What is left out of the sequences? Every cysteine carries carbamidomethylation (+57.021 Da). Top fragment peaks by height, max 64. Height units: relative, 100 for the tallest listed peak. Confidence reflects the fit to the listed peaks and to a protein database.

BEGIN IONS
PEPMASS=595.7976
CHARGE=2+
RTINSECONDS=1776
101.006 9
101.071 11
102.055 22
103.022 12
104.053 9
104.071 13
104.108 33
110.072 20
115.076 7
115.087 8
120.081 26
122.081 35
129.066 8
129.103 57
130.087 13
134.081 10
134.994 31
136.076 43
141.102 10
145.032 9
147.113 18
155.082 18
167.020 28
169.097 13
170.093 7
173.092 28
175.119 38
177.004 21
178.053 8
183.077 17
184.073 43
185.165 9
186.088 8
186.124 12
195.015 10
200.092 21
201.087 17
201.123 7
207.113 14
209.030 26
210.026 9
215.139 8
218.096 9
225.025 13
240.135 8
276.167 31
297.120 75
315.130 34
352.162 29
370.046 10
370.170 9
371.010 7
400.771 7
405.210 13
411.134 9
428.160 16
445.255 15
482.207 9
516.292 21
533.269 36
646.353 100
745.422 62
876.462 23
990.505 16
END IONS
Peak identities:
- 175.119: y1 +R
- 276.167: y2 +T
- 405.210: y3 +E
- 533.269: y4 +Q
- 646.353: y5 +L
- 745.422: y6 +V
- 876.462: y7 +M
- 990.505: y8 +N
- 201.087: b2 +EA
- 315.130: b3 +N
- 183.077: b2-H2O
- 297.120: b3-H2O
- 428.160: b4-H2O
- 102.055: a1
- 173.092: a2
- 186.088: internal AN
- 101.071: Q immonium
- 104.053: M immonium
Shortlist:
1. EANMVLQETR (confident, 99%)
Elemental formula: C48H83N15O18S | Calculated monoisotopic mass: 1189.5761 Da | Mass error: +3.8 ppm | Cleavages seen: 8 of 9 | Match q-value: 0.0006

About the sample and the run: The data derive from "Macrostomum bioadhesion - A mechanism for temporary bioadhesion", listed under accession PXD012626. Sample organism: Macrostomum lignano. Digestion protease: trypsin. MS2 spectra: HCD, acquired on Q Exactive.